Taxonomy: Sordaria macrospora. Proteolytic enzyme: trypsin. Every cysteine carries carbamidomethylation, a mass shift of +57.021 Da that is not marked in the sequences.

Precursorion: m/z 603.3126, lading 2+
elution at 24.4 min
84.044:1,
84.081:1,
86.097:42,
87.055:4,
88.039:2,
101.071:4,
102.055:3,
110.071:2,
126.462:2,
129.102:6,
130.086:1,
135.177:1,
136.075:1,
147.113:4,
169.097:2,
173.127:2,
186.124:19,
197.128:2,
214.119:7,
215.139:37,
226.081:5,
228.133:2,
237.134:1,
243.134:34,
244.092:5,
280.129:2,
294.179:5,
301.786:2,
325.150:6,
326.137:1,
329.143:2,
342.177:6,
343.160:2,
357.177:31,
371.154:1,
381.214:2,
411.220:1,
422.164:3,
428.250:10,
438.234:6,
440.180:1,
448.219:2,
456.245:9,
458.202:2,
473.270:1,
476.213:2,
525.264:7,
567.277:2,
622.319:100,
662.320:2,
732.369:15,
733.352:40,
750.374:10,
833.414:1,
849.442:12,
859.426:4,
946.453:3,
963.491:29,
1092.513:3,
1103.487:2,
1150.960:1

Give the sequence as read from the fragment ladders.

Since the precursor at m/z 603.3126 has charge 2+, its neutral mass is 1204.611 Da.

y series (read from the C-terminus; start 19.018, water plus a proton):
y1 147.113: +128.095 = K
y2 294.179: +147.066 = F
y3 381.214: +87.035 = S
y4 438.234: +57.020 = G
y5 525.264: +87.030 = S
y6 622.319: +97.055 = P
y7 750.374: +128.055 = Q
y8 849.442: +99.068 = V
y9 963.491: +114.049 = N
The whole peptide (MH+) lies 242.13 above the last y ion, matching a mass that would fit E + L/I, or K + N

b series from the N-terminal end, starting value H+ (1.007):
b2 243.134: +242.127 = a mass that would fit E + L/I, or K + N
b3 357.177: +114.043 = N
b4 456.245: +99.068 = V

That gives {242.127}NVQPSGSFK; these steps do not settle the rest.

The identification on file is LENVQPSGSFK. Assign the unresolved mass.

242.127: LE, 242.127 by calculation
Its calculated mass is 1204.609 Da, and the precursor gives 1204.611.

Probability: 0.99
Annotation: 84.04 immonium E-H2O; 84.08 immonium K-NH3; 86.10 immonium L/I; 87.06 immonium N; 101.07 immonium Q; 102.06 immonium E; 129.10 y1-H2O; 130.09 y1-NH3; 147.11 y1; 186.12 NV-CO internal; 214.12 NV internal; 215.14 a2; 226.08 EN-H2O internal; 228.13 VQ internal; 243.13 b2; 244.09 EN internal; 294.18 y2; 325.15 ENV-H2O internal; 329.14 PSGS internal; 342.18 NVQ internal; 343.16 ENV internal; 357.18 b3; 381.21 y3; 428.25 a4; 438.23 y4; 456.25 b4; 476.21 PSGSF internal; 525.26 y5; 567.28 b5-NH3; 622.32 y6; 732.37 y7-H2O; 733.35 y7-NH3; 750.37 y7; 849.44 y8; 946.45 y9-NH3; 963.49 y9; 1092.51 y10